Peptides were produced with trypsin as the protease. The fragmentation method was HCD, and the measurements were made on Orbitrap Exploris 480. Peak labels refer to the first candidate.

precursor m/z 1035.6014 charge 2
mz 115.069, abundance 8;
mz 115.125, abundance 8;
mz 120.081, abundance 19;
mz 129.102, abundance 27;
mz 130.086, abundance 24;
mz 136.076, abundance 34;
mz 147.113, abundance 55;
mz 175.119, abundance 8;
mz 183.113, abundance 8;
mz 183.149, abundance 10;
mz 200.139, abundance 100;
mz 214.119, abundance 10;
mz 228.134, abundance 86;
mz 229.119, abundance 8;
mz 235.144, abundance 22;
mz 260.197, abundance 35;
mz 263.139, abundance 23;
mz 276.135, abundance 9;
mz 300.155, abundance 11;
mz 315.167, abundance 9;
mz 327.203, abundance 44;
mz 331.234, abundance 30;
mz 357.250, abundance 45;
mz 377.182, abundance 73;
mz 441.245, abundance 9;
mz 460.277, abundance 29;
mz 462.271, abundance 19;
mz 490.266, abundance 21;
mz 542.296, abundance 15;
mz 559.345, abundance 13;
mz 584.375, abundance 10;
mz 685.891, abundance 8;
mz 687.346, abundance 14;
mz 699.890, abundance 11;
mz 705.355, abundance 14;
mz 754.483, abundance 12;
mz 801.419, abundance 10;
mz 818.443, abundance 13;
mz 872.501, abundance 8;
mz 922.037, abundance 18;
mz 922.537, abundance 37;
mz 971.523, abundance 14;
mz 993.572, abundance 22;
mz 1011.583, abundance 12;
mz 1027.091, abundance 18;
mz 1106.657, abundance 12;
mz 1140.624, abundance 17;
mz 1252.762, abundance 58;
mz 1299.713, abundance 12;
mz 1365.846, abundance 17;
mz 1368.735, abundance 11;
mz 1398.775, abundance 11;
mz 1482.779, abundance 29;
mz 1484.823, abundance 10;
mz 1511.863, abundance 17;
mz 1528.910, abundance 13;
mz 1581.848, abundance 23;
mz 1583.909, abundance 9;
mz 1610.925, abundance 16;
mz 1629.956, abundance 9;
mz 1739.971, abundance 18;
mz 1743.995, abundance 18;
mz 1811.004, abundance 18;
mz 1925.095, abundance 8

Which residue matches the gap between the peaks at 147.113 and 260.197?
The peaks are 113.084 apart, matching leucine or isoleucine (L/I) with residue mass 113.084.

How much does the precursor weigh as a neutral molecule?
First m/z − 1.00728, then × 2: 2069.188 Da.

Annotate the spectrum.
129.102 [y1-H2O], 130.086 [y1-NH3], 136.076 [imm Y], 147.113 [y1], 200.139 [a2], 214.119 [int(VN)], 228.134 [b2], 229.119 [int(VE)], 260.197 [y2], 300.155 [int(VEA)], 315.167 [int(VNT)], 327.203 [b3], 331.234 [y3], 441.245 [b4], 460.277 [y4], 542.296 [b5], 559.345 [y5], 687.346 [b6-H2O], 699.890 [b12++], 705.355 [b6], 801.419 [b7-NH3], 818.443 [b7], 872.501 [y15++], 922.037 [y16++], 922.537 [y16++ isotope], 1027.091 [p-NH3++], 1252.762 [y11], 1299.713 [b11], 1365.846 [y12], 1398.775 [b12], 1511.863 [b13], 1528.910 [y13], 1610.925 [b14], 1629.956 [y14], 1739.971 [b15], 1743.995 [y15], 1811.004 [b16]

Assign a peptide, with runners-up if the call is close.
NIVNTYIPIRDVLVEAIK (0.99)